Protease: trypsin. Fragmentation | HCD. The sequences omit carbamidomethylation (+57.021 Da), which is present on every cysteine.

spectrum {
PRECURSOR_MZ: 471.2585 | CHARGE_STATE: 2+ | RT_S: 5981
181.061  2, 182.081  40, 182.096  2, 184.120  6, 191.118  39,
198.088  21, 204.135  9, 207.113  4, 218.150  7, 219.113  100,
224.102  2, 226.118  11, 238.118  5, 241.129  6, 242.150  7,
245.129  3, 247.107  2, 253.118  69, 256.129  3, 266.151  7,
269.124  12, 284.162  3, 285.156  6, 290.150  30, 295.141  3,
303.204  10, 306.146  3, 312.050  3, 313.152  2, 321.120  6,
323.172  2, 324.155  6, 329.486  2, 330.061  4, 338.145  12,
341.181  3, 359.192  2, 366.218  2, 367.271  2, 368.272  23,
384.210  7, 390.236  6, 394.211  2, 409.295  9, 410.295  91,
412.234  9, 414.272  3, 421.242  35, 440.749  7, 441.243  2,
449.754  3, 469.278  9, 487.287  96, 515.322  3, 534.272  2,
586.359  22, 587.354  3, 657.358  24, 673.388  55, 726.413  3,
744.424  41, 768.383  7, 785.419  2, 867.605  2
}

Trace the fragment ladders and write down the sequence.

Converting the precursor at m/z 471.2585 (2+) to neutral mass gives 940.502 Da.

Reading the y ions from the C-terminus, with water plus a proton (19.018) as the start:
y2 204.135: +185.117 = a gap that fits G + K (order open)
y3 303.204: +99.069 = V
y4 390.236: +87.032 = S
y5 487.287: +97.051 = P
y6 586.359: +99.072 = V
y7 673.388: +87.029 = S
y8 744.424: +71.036 = A
Subtracting the last y ion from MH+: 197.09 = residues left unassigned

Start at 1.007 (a proton) and follow the b series from the N-terminus:
b 198.088: +197.081 = residues left unassigned
b 269.124: +71.036 = A

Together the steps give [197.081 Da]ASVPSV[185.117 Da], with each open stretch written as its mass.

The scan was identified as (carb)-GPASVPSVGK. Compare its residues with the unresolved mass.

- (carb)-GP: calculated 197.080, observed 197.081
- GK: calculated 185.116, observed 185.117
Peptide mass: 940.498 Da (calculated).

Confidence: almost certain, 99%
Ion assignments: 198.088 [b2], 204.135 [y2], 238.118 [int(PAS-H2O)], 241.129 [a3], 256.129 [int(PAS)], 266.151 [int(SVP-H2O)], 269.124 [b3], 284.162 [int(SVP)], 303.204 [y3], 338.145 [b4-H2O], 341.181 [int(PSVG)], 390.236 [y4], 412.234 [y9-H2O++], 421.242 [y9++], 469.278 [y5-H2O], 487.287 [y5], 534.272 [b6-H2O], 586.359 [y6], 673.388 [y7], 726.413 [y8-H2O], 744.424 [y8]